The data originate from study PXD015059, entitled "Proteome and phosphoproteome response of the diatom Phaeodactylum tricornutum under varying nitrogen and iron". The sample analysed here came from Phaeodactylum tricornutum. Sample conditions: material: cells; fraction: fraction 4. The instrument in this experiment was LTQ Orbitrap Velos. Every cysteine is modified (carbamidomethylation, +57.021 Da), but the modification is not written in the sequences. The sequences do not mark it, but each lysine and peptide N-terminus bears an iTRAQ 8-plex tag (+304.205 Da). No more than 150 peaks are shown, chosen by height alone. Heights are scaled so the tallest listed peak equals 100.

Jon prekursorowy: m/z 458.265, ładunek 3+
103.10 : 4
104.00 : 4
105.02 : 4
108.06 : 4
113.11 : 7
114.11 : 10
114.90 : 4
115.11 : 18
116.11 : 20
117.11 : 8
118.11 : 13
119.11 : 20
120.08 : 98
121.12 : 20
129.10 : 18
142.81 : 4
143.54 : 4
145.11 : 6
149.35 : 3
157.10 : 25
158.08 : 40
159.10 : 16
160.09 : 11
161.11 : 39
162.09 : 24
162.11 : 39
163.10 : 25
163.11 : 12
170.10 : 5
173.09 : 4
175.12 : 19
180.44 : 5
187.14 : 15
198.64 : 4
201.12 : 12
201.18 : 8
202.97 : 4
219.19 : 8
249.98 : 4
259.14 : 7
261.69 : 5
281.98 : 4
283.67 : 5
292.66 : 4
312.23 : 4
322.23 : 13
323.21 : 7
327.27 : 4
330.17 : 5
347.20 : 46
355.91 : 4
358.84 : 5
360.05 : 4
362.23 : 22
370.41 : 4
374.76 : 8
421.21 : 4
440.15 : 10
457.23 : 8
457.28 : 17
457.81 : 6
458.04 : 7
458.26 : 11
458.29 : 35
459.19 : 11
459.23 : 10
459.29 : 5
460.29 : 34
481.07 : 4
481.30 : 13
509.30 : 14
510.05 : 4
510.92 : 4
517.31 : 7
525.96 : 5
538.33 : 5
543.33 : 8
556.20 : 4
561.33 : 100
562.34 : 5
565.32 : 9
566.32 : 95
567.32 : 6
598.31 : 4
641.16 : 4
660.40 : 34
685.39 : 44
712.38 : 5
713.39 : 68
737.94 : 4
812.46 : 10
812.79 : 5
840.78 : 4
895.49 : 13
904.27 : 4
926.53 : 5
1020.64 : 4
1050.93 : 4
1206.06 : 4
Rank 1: GFGFVTLATR
How sure: near certain, 99%
Monoisotopic mass: 1371.7817 Da
Explained intensity: 49%
Cleavages seen: 8 of 9
Labelled peaks: 113.11 (tag reporter) | 114.11 (tag reporter) | 115.11 (tag reporter) | 116.11 (tag reporter) | 117.11 (tag reporter) | 118.11 (tag reporter) | 119.11 (tag reporter) | 121.12 (tag reporter) | 173.09 (internal AT) | 175.12 (y1) | 201.12 (internal VT) | 259.14 (y2-NH3) | 330.17 (y3-NH3) | 347.20 (y3) | 362.23 (b1) | 460.29 (y4) | 481.30 (a2) | 509.30 (b2) | 538.33 (a3) | 543.33 (y5-H2O) | 561.33 (y5) | 562.34 (y5 M+1) | 566.32 (b3) | 567.32 (b3 M+1) | 660.40 (y6) | 685.39 (a4) | 713.39 (b4) | 812.46 (b5) | 895.49 (b6-H2O)